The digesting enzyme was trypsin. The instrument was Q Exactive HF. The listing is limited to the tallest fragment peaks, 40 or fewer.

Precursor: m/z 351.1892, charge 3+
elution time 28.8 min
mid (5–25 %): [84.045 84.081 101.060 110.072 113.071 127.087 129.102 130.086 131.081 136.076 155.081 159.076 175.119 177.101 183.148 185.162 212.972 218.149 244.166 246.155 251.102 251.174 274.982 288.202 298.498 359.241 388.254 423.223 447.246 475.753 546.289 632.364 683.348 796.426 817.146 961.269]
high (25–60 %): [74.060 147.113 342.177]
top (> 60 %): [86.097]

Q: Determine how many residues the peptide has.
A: It contains 9 residues.

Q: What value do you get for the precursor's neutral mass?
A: 1050.546 Da, calculated as (m/z − 1.00728) × 3.

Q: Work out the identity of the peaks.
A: 175.12 = y1, 288.20 = y2, 546.29 = y4, 683.35 = y5, 342.18 = y5++, 796.43 = y6, 447.25 = y7++, 298.50 = y7+++, 475.75 = y8++, 159.08 = b2, 74.06 = a1, 131.08 = a2, 127.09 = internal GP-CO, 155.08 = internal GP, 84.05 = imm(E-H2O), 86.10 = imm(L/I), 110.07 = imm(H)

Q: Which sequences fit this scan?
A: TGPLHEELR (very strong, 99%)